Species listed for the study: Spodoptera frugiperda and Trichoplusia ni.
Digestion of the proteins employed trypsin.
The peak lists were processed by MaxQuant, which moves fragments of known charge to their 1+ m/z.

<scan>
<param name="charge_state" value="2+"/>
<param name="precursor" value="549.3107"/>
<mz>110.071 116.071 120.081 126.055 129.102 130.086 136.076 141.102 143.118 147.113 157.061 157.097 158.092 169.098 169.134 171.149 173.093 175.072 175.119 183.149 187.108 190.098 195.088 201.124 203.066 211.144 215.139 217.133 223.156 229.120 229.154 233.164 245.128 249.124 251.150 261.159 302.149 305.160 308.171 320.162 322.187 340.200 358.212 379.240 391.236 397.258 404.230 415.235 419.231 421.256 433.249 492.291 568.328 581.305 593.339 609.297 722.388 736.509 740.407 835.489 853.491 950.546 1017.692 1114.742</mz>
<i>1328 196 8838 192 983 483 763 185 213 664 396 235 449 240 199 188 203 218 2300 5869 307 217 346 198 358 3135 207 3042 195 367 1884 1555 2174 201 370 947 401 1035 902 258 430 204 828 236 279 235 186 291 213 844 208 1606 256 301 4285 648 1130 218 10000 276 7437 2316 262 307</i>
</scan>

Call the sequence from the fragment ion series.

The neutral mass is 1096.607 Da for the 2+ precursor at m/z 549.3107.

From the C-terminus, the y series, with water plus one proton (19.018) as its origin:
y1 175.119: +156.101 = R
y2 322.187: +147.068 = F
y3 421.256: +99.069 = V
y4 492.291: +71.035 = A
y5 593.339: +101.048 = T
y6 740.407: +147.068 = F
y7 853.491: +113.084 = L/I
y8 950.546: +97.055 = P
Last y ion to whole peptide (MH+): 147.07 = F

Start at 1.007 (a proton) and follow the b series from the N-terminus:
b2 245.128: +244.121 = possibly F + P, or L/I + M
b3 358.212: +113.084 = L/I

Spectrum assigned to FPLFTAVFR (calc. 1096.607 Da). Note that the steps do not separate L from I.

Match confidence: 99%
Fragment annotation:
- 740.407: y6
- 120.081: F immonium
- 853.491: y7
- 183.149: int. PL-CO
- 593.339: y5
- 211.144: int. PL
- 217.133: a2
- 950.546: y8
- 175.119: y1
- 245.128: b2
- 492.291: y4
- 233.164: int. LF-CO
- 305.160: y2-NH3
- 261.159: int. LF
- 421.256: y3
- 358.212: b3
- 158.092: y1-NH3
- 322.187: y2
- 302.149: int. FTA-H2O
- 835.489: y7-H2O
- 320.162: int. FTA
- 419.231: int. FTAV
- 340.200: b3-H2O
- 173.093: int. TA
- 249.124: int. FT
- 404.230: y3-NH3